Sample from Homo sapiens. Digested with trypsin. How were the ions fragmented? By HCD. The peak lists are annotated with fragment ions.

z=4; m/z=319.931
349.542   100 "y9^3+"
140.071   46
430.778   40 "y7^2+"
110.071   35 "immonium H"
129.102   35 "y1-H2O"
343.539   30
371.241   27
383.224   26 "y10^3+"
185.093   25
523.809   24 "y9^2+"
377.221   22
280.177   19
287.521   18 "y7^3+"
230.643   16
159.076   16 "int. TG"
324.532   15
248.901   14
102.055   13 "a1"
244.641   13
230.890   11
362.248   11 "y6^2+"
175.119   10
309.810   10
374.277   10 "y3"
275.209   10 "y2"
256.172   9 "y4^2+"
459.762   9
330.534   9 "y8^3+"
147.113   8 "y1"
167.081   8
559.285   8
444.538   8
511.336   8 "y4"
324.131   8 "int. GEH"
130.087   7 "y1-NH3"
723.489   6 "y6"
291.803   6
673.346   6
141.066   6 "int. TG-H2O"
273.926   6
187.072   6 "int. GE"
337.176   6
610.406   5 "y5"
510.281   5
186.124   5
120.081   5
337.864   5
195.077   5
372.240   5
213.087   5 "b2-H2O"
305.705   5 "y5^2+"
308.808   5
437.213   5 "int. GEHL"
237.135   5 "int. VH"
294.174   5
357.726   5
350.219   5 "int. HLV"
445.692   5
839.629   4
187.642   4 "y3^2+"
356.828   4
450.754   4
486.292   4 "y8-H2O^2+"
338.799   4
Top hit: ETGEHLVHVKK
ID confidence: confident
Modifications: none | Elemental formula: C56H93N17O17 | Source protein: Filamin-A (FLNA, P21333) | Position in protein: 2015-2025 | Species: Homo sapiens | Observed mass: 1275.695 Da | Residues whose order the peaks leave open: none